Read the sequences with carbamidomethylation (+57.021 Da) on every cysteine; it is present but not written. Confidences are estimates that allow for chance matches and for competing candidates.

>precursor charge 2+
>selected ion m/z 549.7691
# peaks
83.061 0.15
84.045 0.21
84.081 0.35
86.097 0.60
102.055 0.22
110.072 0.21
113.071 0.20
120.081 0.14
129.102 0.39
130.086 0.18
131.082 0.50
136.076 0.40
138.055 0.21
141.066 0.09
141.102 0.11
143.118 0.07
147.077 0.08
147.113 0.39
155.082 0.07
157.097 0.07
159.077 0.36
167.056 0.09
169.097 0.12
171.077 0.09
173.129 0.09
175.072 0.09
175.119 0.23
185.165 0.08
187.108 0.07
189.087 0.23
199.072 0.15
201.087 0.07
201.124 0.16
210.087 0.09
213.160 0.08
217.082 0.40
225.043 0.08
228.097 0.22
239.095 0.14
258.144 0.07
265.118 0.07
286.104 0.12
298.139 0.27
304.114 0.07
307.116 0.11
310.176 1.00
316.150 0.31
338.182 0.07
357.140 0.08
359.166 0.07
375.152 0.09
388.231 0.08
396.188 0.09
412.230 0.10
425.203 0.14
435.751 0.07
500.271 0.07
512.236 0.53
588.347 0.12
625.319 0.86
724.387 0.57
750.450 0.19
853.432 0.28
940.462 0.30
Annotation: 147.113 [y1], 310.176 [y2], 425.203 [y3], 512.236 [y4], 625.319 [y5], 724.387 [y6], 853.432 [y7], 940.462 [y8], 159.077 [b2], 375.152 [b4], 129.102 [y1-H2O], 130.086 [y1-NH3], 141.066 [b2-H2O], 228.097 [b3-H2O], 357.140 [b4-H2O], 131.082 [a2], 147.077 [internal-SS-CO], 173.129 [internal-IS-CO], 175.072 [internal-SS], 185.165 [internal-VI-CO], 189.087 [internal-SE-CO], 199.072 [internal-SE-H2O], 201.124 [internal-IS], 213.160 [internal-VI], 217.082 [internal-SE], 286.104 [internal-SSE-H2O], 298.139 [internal-SEV-H2O], 304.114 [internal-SSE], 316.150 [internal-SEV], 84.045 [immonium E-H2O], 84.081 [immonium K-NH3], 86.097 [immonium L/I], 102.055 [immonium E], 136.076 [immonium Y]
Top hit: ASSEVISDYK - 0.99
Mods: none
Monoisotopic mass: 1097.5241 Da
Intensity explained: 75%
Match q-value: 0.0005
Protein match: Nebulin-related-anchoring protein (Nrap, Q80XB4)
Residues: 1052-1061
Taxon: Mus musculus
Observed mass: 1097.524 Da
Order taken from the database: A1-S2

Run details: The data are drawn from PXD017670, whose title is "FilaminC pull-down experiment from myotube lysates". Species in the dataset: Homo sapiens and Mus musculus. Digest: trypsin. Source instrument: Q Exactive. Where isotope peaks gave a fragment's charge, it was converted to its singly charged m/z.